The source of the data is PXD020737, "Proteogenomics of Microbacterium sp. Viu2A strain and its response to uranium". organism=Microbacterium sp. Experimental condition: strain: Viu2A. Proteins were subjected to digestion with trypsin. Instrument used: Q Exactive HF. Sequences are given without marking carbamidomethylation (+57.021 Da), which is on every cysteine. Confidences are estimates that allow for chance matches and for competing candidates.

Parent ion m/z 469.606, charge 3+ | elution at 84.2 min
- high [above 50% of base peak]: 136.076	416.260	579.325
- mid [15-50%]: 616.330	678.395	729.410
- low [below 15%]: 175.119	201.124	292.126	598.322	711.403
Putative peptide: KSLAESIVYGALR (prob. 0.90)
PTMs: none | Elemental formula: C63H107N17O19 | Calculated monoisotopic mass: 1405.7929 Da | Bond coverage: 5 of 12
Ions assigned: 579.325 is y5; 136.076 is imm Y; 416.260 is y4; 729.410 is b7; 616.330 is b6; 678.395 is y6; 175.119 is y1; 598.322 is b6-H2O; 201.124 is SL internal; 711.403 is b7-H2O